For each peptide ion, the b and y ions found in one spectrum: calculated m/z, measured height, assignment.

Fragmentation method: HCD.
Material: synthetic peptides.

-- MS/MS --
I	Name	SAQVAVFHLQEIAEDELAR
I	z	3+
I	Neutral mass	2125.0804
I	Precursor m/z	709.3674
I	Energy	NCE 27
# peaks
  (159.076, 22) [b(2)]
  (175.119, 4) [y(1)]
  (246.156, 4) [y(2)]
  (287.135, 44) [b(3)]
  (359.240, 4) [y(3)]
  (366.680, 1) [y(6)++]
  (386.203, 15) [b(4)]
  (402.198, 2) [y(7)++]
  (457.241, 8) [b(5)]
  (458.740, 2) [y(8)++]
  (488.283, 7) [y(4)]
  (556.309, 3) [b(6)]
  (603.310, 12) [y(5)]
  (605.814, 5) [b(11)++]
  (662.356, 1) [b(12)++]
  (703.377, 4) [b(7)]
  (712.362, 16) [y(12)++]
  (732.352, 20) [y(6)]
  (785.897, 24) [y(13)++]
  (803.389, 33) [y(7)]
  (835.431, 25) [y(14)++]
  (840.436, 2) [b(8)]
  (870.949, 100) [y(15)++]
  (916.473, 10) [y(8)]
  (920.484, 71) [y(16)++]
  (953.520, 1) [b(9)]
  (976.492, 17) [b(18)++]
  (984.513, 16) [y(17)++]
  (1045.516, 10) [y(9)]
  (1081.579, 1) [b(10)]
  (1173.575, 9) [y(10)]
  (1210.621, 5) [b(11)]
  (1286.659, 8) [y(11)]
  (1423.718, 3) [y(12)]
  (1570.786, 1) [y(13)]

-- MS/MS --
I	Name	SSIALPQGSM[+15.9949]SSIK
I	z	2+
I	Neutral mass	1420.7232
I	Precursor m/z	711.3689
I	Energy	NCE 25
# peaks
  (147.113, 1) [y(1)]
  (175.071, 1) [b(2)]
  (260.197, 1) [y(2)]
  (288.155, 11) [b(3)]
  (347.229, 1) [y(3)]
  (359.193, 34) [b(4)]
  (434.261, 1) [y(4)]
  (472.277, 12) [b(5)]
  (475.734, 23) [y(9)++]
  (532.276, 6) [y(10)++]
  (567.795, 1) [y(11)++]
  (569.329, 1) [b(6)]
  (581.296, 1) [y(5)]
  (624.337, 1) [y(12)++]
  (668.328, 1) [y(6)]
  (697.388, 1) [b(7)]
  (725.350, 4) [y(7)]
  (841.441, 1) [b(9)]
  (853.408, 2) [y(8)]
  (950.461, 100) [y(9)]
  (988.477, 1) [b(10)]
  (1063.545, 9) [y(10)]
  (1134.582, 6) [y(11)]
  (1162.541, 1) [b(12)]
  (1247.666, 1) [y(12)]
  (1275.625, 1) [b(13)]

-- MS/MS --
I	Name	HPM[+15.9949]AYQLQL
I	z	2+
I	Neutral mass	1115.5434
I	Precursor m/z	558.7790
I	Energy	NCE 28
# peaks
  (132.102, 7) [y(1)]
  (235.119, 4) [b(2)]
  (260.160, 16) [y(2)]
  (308.631, 8) [b(5)++]
  (372.660, 32) [b(6)++]
  (373.245, 3) [y(3)]
  (429.202, 11) [b(7)++]
  (453.191, 9) [b(4)]
  (616.255, 31) [b(5)]
  (744.313, 100) [b(6)]
  (857.397, 47) [b(7)]
  (985.456, 8) [b(8)]

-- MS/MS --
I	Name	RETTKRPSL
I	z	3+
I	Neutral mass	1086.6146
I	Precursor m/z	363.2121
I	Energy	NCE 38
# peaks
  (132.102, 35) [y(1)]
  (219.134, 24) [y(2)]
  (286.151, 100) [b(2)]
  (316.187, 31) [y(3)]
  (387.199, 51) [b(3)]
  (472.288, 63) [y(4)]
  (600.383, 70) [y(5)]
  (616.341, 22) [b(5)]

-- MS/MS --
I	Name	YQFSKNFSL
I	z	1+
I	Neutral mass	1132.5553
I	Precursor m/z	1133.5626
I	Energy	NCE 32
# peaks
  (292.129, 100) [b(2)]
  (439.198, 35) [b(3)]
  (480.245, 3) [y(4)]
  (526.230, 14) [b(4)]
  (608.340, 22) [y(5)]
  (654.325, 9) [b(5)]
  (695.372, 22) [y(6)]
  (768.367, 40) [b(6)]
  (842.441, 17) [y(7)]
  (915.436, 32) [b(7)]
  (1002.468, 12) [b(8)]

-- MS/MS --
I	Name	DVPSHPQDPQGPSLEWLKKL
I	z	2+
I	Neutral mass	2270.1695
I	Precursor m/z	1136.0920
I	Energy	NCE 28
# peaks
  (215.103, 1) [b(2)]
  (260.197, 13) [y(2)]
  (312.155, 2) [b(3)]
  (388.292, 20) [y(3)]
  (501.376, 8) [y(4)]
  (536.246, 37) [b(5)]
  (633.299, 1) [b(6)]
  (671.805, 1) [b(13)++]
  (687.455, 12) [y(5)]
  (761.358, 10) [b(7)]
  (792.868, 8) [b(15)++]
  (816.498, 5) [y(6)]
  (868.473, 19) [y(15)++]
  (876.385, 89) [b(8)]
  (885.908, 9) [b(16)++]
  (929.582, 2) [y(7)]
  (937.002, 17) [y(16)++]
  (942.450, 7) [b(17)++]
  (980.518, 2) [y(17)++]
  (1006.497, 3) [b(18)++]
  (1029.044, 100) [y(18)++]
  (1070.545, 44) [b(19)++]
  (1078.579, 40) [y(19)++]
  (1101.496, 9) [b(10)]
  (1113.667, 5) [y(9)]
  (1158.517, 4) [b(11)]
  (1170.688, 6) [y(10)]
  (1395.799, 34) [y(12)]

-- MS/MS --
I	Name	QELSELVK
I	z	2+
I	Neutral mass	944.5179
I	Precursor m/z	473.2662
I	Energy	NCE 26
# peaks
  (147.113, 40) [y(1)]
  (246.181, 19) [y(2)]
  (258.108, 15) [b(2)]
  (344.716, 35) [y(6)++]
  (359.265, 20) [y(3)]
  (371.193, 3) [b(3)]
  (488.308, 26) [y(4)]
  (575.340, 100) [y(5)]
  (688.424, 72) [y(6)]
  (700.351, 2) [b(6)]
  (817.467, 9) [y(7)]

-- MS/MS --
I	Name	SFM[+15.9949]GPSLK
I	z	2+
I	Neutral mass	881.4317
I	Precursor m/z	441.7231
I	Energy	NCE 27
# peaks
  (147.113, 8) [y(1)]
  (235.108, 22) [b(2)]
  (251.155, 1) [y(5)++]
  (260.197, 3) [y(2)]
  (324.673, 8) [y(6)++]
  (347.229, 2) [y(3)]
  (382.143, 5) [b(3)]
  (398.207, 21) [y(7)++]
  (439.165, 1) [b(4)]
  (444.282, 8) [y(4)]
  (501.303, 59) [y(5)]
  (648.339, 100) [y(6)]
  (736.333, 1) [b(7)]
  (795.407, 3) [y(7)]

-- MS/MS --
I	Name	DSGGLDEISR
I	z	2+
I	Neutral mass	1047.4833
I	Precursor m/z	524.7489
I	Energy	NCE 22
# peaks
  (175.119, 5) [y(1)]
  (203.066, 34) [b(2)]
  (260.088, 4) [b(3)]
  (262.151, 21) [y(2)]
  (317.109, 26) [b(4)]
  (366.698, 6) [y(6)++]
  (375.235, 14) [y(3)]
  (395.209, 3) [y(7)++]
  (423.719, 29) [y(8)++]
  (430.193, 26) [b(5)]
  (467.235, 15) [y(9)++]
  (504.278, 19) [y(4)]
  (545.220, 6) [b(6)]
  (619.305, 100) [y(5)]
  (674.263, 6) [b(7)]
  (732.389, 25) [y(6)]
  (787.347, 5) [b(8)]
  (789.410, 30) [y(7)]
  (846.432, 77) [y(8)]
  (874.379, 2) [b(9)]
  (933.464, 1) [y(9)]

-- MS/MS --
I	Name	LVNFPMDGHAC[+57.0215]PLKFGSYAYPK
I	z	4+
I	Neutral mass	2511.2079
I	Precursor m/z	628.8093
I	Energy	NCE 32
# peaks
  (147.113, 16) [y(1)]
  (213.160, 48) [b(2)]
  (244.166, 89) [y(2)]
  (327.203, 33) [b(3)]
  (407.229, 15) [y(3)]
  (474.271, 4) [b(4)]
  (478.266, 4) [y(4)]
  (530.777, 4) [y(9)++]
  (565.949, 3) [y(15)+++]
  (635.845, 12) [y(11)++]
  (641.329, 5) [y(5)]
  (647.971, 7) [y(17)+++]
  (680.322, 100) [y(18)+++]
  (715.860, 7) [y(12)++]
  (728.361, 9) [y(6)]
  (729.345, 18) [y(19)+++]
  (751.379, 9) [y(13)++]
  (767.359, 4) [y(20)+++]
  (785.383, 23) [y(7)]
  (817.391, 15) [b(7)]
  (819.909, 8) [y(14)++]
  (848.419, 22) [y(15)++]
  (905.933, 32) [y(16)++]
  (932.451, 40) [y(8)]
  (971.453, 26) [y(17)++]
  (1011.472, 9) [b(9)]
  (1019.979, 98) [y(18)++]
  (1060.546, 13) [y(9)]
  (1270.683, 16) [y(11)]
  (1430.714, 9) [y(12)]
  (1501.751, 3) [y(13)]

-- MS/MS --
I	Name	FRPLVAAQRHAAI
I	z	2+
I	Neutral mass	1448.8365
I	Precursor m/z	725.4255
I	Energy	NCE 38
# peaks
  (132.102, 3) [y(1)]
  (304.177, 64) [b(2)]
  (411.235, 9) [y(4)]
  (520.312, 17) [b(9)++]
  (567.336, 6) [y(5)]
  (573.841, 11) [y(11)++]
  (684.419, 7) [b(6)]
  (695.395, 7) [y(6)]
  (755.456, 7) [b(7)]
  (766.432, 7) [y(7)]
  (837.469, 24) [y(8)]
  (883.515, 9) [b(8)]
  (936.537, 17) [y(9)]
  (1146.674, 100) [y(11)]

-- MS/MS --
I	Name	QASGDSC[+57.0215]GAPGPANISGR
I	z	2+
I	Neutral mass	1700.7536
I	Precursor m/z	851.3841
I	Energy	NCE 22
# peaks
  (175.119, 1) [y(1)]
  (200.103, 3) [b(2)]
  (232.140, 4) [y(2)]
  (287.135, 1) [b(3)]
  (319.172, 9) [y(3)]
  (344.156, 1) [b(4)]
  (432.257, 4) [y(4)]
  (434.735, 1) [y(9)++]
  (459.183, 3) [b(5)]
  (470.254, 1) [y(10)++]
  (546.215, 2) [b(6)]
  (546.299, 4) [y(5)]
  (578.780, 1) [y(12)++]
  (617.337, 1) [y(6)]
  (622.296, 1) [y(13)++]
  (706.246, 3) [b(7)]
  (708.320, 1) [y(15)++]
  (714.389, 5) [y(7)]
  (751.836, 10) [y(16)++]
  (763.268, 2) [b(8)]
  (771.411, 3) [y(8)]
  (787.355, 1) [y(17)++]
  (834.305, 31) [b(9)]
  (868.464, 100) [y(9)]
  (931.357, 1) [b(10)]
  (939.501, 4) [y(10)]
  (988.379, 2) [b(11)]
  (996.522, 8) [y(11)]
  (1156.553, 4) [y(12)]
  (1243.585, 4) [y(13)]
  (1270.512, 1) [b(14)]
  (1358.612, 1) [y(14)]
  (1383.596, 2) [b(15)]
  (1415.633, 2) [y(15)]
  (1470.628, 1) [b(16)]
  (1502.665, 2) [y(16)]